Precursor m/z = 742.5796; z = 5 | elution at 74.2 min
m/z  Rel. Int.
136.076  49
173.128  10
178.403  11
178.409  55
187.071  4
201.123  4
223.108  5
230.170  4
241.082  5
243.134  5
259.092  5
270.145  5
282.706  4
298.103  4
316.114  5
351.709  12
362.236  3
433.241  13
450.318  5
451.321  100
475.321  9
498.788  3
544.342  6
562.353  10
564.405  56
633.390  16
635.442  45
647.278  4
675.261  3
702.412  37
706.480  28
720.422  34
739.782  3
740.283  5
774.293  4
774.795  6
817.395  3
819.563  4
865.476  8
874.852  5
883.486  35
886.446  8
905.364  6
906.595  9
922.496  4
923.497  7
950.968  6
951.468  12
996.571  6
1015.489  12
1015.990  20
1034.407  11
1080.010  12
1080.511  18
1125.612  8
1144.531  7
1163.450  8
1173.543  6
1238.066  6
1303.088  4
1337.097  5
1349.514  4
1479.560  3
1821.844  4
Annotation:
mz,ion
451.321,y1+ +K(tmtpro)
564.405,y2+ +I
282.706,y2++
635.442,y3+ +A
706.480,y4+ +A
819.563,y5+ +L
906.595,y6+ +S
362.236,b1+ +(tmtpro)-G
475.321,b2+ +L
562.353,b3+ +S
633.390,b4+ +A
720.422,b5+ +S
883.486,b6+ +Y
996.571,b7+ +L
1125.612,b8+ +E
886.446,b13++
950.968,b14++ +E
1015.489,b15++ +E
1080.010,b16++ +E
1144.531,b17++ +E
544.342,b3-H2O+
702.412,b5-H2O+
865.476,b6-H2O+
1337.097,b21-NH3++
173.128,int(LS-CO)
187.071,int(EG)
201.123,int(LS)
241.082,int(EE-H2O)
243.134,int(LE)
259.092,int(EE)
298.103,int(EEG-H2O)
316.114,int(EEG)
647.278,int(PDRYD)
136.076,immonium Y
951.468,b14++ 13C
1015.990,b15++ 13C
1080.511,b16++ 13C
Matches:
1) (tmtpro)-GLSASYLEPDRYDEEEEGEESISLAAIK(tmtpro) (very high)
Mods: a TMTpro tag on the N-terminus and a TMTpro tag on K28; Molecular formula: C149[13C]14H256N34[15N]4O59; Calculated monoisotopic mass: 3707.8551 Da; Precursor error: +1.8 ppm; Share of listed intensity explained: 75%; Bonds covered: 19 of 27; From protein: RNA polymerase-associated protein LEO1 (LEO1, Q8WVC0); Protein positions: 564-591; Taxon: Homo sapiens; Order not fixed by the main ion series: P9-D13, G18-I22

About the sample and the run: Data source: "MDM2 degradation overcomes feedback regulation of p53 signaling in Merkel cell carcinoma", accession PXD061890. The origin of the sample is Homo sapiens. Proteolysis was carried out with trypsin. The instrument was Orbitrap Fusion Lumos, and the fragmentation method was HCD.